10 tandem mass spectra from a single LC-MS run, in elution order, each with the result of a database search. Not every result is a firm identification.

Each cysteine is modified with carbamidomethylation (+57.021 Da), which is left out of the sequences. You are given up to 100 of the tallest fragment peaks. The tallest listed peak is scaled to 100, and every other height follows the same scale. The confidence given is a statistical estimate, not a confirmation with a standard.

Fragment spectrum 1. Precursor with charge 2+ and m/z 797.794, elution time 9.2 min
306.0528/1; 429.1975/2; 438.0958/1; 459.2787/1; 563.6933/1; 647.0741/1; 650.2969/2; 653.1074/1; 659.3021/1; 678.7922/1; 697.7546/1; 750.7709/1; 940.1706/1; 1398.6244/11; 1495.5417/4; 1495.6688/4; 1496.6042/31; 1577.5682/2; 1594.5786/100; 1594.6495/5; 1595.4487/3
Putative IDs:
* AVEES[Phospho]S[Phospho]DEERQR | 0.60
* another sequence or form | 0.40
Identified fragments:
* 459.2787 = y3
* 429.1975 = b4
* 1594.5786 = prec

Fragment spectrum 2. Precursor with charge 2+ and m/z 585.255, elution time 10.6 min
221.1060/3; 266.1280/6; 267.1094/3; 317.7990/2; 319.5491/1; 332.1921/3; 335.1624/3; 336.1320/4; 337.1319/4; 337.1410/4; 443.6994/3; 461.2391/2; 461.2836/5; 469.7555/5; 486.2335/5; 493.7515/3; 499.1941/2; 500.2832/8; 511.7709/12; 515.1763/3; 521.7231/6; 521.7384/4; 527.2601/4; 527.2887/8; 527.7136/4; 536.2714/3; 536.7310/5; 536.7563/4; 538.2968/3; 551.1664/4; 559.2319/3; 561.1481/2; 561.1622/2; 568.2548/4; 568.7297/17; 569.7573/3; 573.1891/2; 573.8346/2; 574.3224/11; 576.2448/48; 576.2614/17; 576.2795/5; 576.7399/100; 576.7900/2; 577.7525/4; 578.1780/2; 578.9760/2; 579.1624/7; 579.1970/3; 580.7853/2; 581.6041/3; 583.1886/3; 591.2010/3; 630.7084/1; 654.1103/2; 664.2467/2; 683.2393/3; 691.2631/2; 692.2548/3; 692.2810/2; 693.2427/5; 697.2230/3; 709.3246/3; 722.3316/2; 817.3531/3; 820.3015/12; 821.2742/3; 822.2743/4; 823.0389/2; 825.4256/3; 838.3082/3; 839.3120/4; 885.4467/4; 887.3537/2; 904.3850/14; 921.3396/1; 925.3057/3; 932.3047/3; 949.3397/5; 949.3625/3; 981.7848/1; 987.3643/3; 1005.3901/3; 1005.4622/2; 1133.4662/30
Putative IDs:
* QHSY[Phospho]IEQGK | 0.99
Identified fragments:
* 332.1921 = y3
* 461.2391 = y4
* 574.3224 = y5
* 817.3531 = y6
* 904.3850 = y7
* 266.1280 = b2
* 838.3082 = b6
* 887.3537 = y7-NH3
* 336.1320 = b3-NH3
* 578.1780 = b4-H2O
* 579.1624 = b4-NH3
* 691.2631 = b5-H2O
* 692.2548 = b5-NH3
* 820.3015 = b6-H2O
* 821.2742 = b6-NH3
* 949.3397 = b7-NH3
* 1005.3901 = b8-H2O
* 536.2714 = prec-H3PO4++
* 576.2448 = prec-H2O++
* 576.7399 = prec-NH3++

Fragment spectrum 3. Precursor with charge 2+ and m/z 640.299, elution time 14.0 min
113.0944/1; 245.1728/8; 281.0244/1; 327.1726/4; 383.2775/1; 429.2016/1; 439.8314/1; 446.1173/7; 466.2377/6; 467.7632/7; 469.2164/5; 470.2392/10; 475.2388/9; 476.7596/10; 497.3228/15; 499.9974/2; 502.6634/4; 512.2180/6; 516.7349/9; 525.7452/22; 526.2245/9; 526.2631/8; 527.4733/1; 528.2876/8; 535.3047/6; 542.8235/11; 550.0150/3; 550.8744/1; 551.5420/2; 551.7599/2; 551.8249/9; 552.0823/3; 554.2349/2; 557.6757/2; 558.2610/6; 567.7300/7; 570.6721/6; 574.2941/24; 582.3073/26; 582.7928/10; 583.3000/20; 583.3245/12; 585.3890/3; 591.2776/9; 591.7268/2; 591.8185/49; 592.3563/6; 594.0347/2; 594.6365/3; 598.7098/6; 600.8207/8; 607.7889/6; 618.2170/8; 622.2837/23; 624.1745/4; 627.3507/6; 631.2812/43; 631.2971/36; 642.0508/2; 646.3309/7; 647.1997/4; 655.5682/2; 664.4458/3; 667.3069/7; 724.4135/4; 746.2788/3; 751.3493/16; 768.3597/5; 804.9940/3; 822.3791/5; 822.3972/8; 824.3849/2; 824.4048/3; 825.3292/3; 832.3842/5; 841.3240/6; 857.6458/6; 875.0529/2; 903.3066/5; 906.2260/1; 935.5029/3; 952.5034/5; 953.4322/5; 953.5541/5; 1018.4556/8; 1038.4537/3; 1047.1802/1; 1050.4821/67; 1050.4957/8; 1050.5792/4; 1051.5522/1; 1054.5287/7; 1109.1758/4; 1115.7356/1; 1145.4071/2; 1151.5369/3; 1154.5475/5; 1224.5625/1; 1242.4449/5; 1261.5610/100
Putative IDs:
* QTPMASS[Phospho]PRPK | 0.75
* QTPMAS[Phospho]SPRPK | 0.25
The fragments leave the site open.
Identified fragments, taking the likeliest candidate:
* 497.3228 = y4
* 751.3493 = y6
* 822.3791 = y7
* 953.4322 = y8
* 1050.4821 = y9
* 525.7452 = y9++
* 1151.5369 = y10
* 327.1726 = b3
* 724.4135 = y7-H3PO4
* 952.5034 = y9-H3PO4
* 476.7596 = y9-H3PO4++
* 516.7349 = y9-H2O++
* 512.2180 = b5-NH3
* 631.2971 = prec-H2O++

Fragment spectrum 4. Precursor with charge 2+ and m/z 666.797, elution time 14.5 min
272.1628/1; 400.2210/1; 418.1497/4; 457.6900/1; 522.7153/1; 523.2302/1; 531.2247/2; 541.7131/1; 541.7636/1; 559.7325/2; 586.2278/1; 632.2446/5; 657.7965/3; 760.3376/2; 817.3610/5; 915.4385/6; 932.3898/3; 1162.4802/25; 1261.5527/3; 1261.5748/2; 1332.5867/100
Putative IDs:
* AVTEDGKVDY[Phospho]R | 0.99
Identified fragments:
* 418.1497 = y2
* 632.2446 = y4
* 760.3376 = y5
* 817.3610 = y6
* 932.3898 = y7
* 531.2247 = y8++
* 1162.4802 = y9
* 1261.5527 = y10
* 272.1628 = b3
* 915.4385 = b9
* 457.6900 = y7-H2O++
* 522.7153 = y8-NH3++
* 657.7965 = prec-H2O++
* 1332.5867 = prec
* 400.2210 = internal-DGKV
* 586.2278 = internal-KVDY[Phospho]

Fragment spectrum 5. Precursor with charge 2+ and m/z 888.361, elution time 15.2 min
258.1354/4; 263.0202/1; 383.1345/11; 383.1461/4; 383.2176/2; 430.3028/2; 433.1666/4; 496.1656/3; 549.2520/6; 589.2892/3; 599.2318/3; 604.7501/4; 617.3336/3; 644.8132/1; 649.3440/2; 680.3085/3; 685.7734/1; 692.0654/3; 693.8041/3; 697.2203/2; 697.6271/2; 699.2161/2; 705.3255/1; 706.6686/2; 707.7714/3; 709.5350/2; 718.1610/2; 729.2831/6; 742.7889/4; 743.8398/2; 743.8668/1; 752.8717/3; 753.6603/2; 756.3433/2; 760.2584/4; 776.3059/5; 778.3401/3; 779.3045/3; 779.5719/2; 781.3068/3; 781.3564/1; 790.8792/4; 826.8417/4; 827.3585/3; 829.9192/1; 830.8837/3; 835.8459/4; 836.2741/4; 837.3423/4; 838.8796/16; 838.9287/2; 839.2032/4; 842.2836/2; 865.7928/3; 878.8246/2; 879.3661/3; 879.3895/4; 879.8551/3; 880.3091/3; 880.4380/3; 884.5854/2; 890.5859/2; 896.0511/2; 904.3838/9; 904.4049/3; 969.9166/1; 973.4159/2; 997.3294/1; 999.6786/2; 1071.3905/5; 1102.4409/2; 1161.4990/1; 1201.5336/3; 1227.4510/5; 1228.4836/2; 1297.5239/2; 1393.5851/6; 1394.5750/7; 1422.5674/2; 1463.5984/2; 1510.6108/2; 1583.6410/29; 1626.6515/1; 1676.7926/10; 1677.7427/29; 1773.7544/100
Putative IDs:
* SKS[Phospho]PPKS[Phospho]PEEEGAVSS | 0.50
* S[Phospho]KSPPKS[Phospho]PEEEGAVSS | 0.35
The fragments leave the site open.
Identified fragments, taking the likeliest candidate:
* 549.2520 = y6
* 904.3838 = y9
* 1071.3905 = y10
* 1393.5851 = y13
* 383.1345 = b3
* 705.3255 = b6
* 1227.4510 = b10
* 742.7889 = b13++
* 1583.6410 = b14
* 835.8459 = b15++
* 973.4159 = y10-H3PO4
* 693.8041 = b13-H3PO4++
* 826.8417 = b15-H2O++
* 879.3661 = prec-H2O++
* 879.8551 = prec-NH3++

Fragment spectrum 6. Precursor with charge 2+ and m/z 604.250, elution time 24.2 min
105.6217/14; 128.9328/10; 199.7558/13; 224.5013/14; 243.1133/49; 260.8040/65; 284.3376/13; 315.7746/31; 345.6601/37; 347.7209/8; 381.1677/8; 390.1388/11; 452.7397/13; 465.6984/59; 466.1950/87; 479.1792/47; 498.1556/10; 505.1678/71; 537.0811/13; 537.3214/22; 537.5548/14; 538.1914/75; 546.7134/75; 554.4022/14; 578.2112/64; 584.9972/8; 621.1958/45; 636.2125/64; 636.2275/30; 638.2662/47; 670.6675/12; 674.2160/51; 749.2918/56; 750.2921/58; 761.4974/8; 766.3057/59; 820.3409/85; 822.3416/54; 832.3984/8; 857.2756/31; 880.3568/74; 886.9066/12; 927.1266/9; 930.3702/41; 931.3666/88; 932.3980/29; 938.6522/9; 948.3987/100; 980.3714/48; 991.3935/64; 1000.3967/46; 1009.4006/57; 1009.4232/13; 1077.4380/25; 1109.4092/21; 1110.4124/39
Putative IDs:
* VCQALMDY[Phospho]K | 0.99
Identified fragments:
* 390.1388 = y2
* 505.1678 = y3
* 636.2125 = y4
* 749.2918 = y5
* 820.3409 = y6
* 948.3987 = y7
* 930.3702 = y7-H2O
* 931.3666 = y7-NH3
* 465.6984 = y7-H2O++

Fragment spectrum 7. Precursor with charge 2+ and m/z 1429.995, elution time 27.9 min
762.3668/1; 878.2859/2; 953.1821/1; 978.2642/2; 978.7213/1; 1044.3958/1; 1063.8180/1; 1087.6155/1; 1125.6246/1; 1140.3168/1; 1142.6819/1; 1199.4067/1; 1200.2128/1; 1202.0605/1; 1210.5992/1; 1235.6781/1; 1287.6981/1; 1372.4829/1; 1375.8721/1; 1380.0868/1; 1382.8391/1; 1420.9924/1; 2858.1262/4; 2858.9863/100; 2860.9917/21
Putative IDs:
* S[Phospho]GSNDDSDIDIQEDDES[Phospho]DSELEER | 0.20
* SGS[Phospho]NDDSDIDIQEDDES[Phospho]DSELEER | 0.15
* SGSNDDS[Phospho]DIDIQEDDES[Phospho]DSELEER | 0.15
* another sequence or form | 0.50
The fragments leave the site open.
Identified fragments, taking the likeliest candidate:
* 762.3668 = y6
* 1044.3958 = y8
* 1199.4067 = b11
* 1420.9924 = prec-H2O++
* 2858.9863 = prec

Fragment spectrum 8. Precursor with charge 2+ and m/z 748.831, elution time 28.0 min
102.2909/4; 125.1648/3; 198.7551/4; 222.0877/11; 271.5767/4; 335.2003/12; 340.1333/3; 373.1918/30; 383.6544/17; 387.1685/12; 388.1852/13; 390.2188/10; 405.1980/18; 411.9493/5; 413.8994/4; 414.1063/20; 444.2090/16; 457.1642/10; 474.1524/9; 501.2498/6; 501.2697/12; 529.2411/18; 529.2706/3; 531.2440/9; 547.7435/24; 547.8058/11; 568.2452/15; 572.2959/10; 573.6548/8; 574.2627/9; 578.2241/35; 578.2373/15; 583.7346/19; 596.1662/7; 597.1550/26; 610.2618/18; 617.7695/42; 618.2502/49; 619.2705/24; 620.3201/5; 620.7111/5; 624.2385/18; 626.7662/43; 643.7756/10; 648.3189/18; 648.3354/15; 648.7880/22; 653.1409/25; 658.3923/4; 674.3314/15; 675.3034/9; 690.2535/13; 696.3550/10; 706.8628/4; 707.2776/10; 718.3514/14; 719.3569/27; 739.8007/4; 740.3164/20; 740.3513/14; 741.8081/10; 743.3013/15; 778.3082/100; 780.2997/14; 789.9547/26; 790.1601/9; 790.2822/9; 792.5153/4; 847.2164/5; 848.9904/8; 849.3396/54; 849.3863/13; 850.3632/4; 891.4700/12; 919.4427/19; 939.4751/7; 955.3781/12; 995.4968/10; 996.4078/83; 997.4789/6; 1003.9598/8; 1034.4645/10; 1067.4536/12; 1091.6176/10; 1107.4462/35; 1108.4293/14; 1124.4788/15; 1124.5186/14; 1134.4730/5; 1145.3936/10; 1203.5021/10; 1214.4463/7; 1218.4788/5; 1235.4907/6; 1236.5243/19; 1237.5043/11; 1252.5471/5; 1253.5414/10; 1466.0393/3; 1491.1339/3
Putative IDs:
* MIQQFAAEY[Phospho]TSK | 0.99
Identified fragments:
* 578.2241 = y4
* 707.2776 = y5
* 778.3082 = y6
* 849.3396 = y7
* 996.4078 = y8
* 1124.4788 = y9
* 1252.5471 = y10
* 626.7662 = y10++
* 373.1918 = b3
* 501.2498 = b4
* 648.3189 = b5
* 719.3569 = b6
* 919.4427 = b8
* 1107.4462 = y9-NH3
* 1235.4907 = y10-NH3
* 617.7695 = y10-H2O++
* 618.2502 = y10-NH3++
* 620.3201 = a5
* 740.3164 = prec-NH3++

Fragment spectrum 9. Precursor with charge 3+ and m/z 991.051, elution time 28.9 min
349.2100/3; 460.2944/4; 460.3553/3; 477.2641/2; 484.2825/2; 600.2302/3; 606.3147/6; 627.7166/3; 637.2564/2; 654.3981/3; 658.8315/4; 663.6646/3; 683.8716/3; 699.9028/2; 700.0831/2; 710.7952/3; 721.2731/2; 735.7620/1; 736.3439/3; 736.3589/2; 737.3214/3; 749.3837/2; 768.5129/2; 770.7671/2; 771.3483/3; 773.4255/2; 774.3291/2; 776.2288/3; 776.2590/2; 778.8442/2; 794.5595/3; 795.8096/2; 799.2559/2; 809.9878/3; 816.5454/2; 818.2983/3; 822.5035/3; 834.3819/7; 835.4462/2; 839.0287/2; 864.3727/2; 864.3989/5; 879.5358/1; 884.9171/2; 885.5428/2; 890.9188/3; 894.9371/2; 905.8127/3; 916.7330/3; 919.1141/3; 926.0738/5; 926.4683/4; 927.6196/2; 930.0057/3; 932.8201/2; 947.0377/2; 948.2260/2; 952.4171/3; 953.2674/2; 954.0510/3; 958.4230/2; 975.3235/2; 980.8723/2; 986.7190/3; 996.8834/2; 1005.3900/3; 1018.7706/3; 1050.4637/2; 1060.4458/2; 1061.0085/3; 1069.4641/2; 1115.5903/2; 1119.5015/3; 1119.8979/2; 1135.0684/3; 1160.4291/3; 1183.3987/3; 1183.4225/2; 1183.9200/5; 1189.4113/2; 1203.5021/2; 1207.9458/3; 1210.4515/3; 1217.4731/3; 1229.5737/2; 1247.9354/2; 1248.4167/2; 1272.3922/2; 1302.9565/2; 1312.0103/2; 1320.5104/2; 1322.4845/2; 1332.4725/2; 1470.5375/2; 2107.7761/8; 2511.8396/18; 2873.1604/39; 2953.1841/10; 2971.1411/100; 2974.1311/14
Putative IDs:
* ALFKPPEDS[Phospho]QDDESDS[Phospho]DAEEEQTTK | 0.55
* ALFKPPEDSQDDES[Phospho]DS[Phospho]DAEEEQTTK | 0.35
* another sequence or form | 0.10
The fragments leave the site open.
Identified fragments, taking the likeliest candidate:
* 349.2100 = y3
* 477.2641 = y4
* 606.3147 = y5
* 864.3989 = y7
* 1050.4637 = y9
* 1217.4731 = y10
* 1332.4725 = y11
* 2511.8396 = y21
* 460.2944 = b4
* 654.3981 = b6
* 2107.7761 = b18
* 1183.4225 = b20++
* 1247.9354 = b21++
* 1119.5015 = y10-H3PO4
* 600.2302 = y10-H2O++
* 771.3483 = b14-H3PO4++
* 1005.3900 = b18-H3PO4++
* 1302.9565 = b22-H2O++
* 2971.1411 = prec

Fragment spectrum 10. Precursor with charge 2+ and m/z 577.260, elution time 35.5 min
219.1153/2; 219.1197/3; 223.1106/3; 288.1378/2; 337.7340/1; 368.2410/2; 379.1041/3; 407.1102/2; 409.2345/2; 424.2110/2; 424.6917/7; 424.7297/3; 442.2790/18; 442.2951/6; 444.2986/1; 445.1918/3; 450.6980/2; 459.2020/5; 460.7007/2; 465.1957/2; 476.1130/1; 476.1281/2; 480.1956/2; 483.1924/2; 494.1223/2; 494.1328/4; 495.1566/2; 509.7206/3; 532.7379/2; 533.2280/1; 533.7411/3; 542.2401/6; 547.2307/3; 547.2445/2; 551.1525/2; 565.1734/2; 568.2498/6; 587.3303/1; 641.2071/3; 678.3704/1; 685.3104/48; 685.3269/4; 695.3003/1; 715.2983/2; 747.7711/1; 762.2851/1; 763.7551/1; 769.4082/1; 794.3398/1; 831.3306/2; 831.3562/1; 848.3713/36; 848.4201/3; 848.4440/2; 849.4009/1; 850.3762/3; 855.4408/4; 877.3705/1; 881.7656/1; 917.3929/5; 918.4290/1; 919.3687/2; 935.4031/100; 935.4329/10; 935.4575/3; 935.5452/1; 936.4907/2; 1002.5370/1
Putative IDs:
* AFSYY[Phospho]GPLR | 0.98
Identified fragments:
* 442.2790 = y4
* 685.3104 = y5
* 848.3713 = y6
* 424.6917 = y6++
* 935.4031 = y7
* 219.1153 = b2
* 831.3562 = y6-NH3
* 917.3929 = y7-H2O
* 459.2020 = y7-H2O++
* 532.7379 = y8-H2O++
* 533.2280 = y8-NH3++
* 288.1378 = b3-H2O
* 568.2498 = prec-H2O++
* 494.1328 = internal-SYY[Phospho]
* 551.1525 = internal-SYY[Phospho]G
* 641.2071 = internal-FSYY[Phospho]

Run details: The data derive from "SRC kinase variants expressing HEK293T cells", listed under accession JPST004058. Taxonomy: Homo sapiens. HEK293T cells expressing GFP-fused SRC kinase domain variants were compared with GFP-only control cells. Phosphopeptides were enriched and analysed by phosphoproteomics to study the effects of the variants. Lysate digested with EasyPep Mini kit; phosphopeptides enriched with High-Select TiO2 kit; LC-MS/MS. Protein cleavage by trypsin.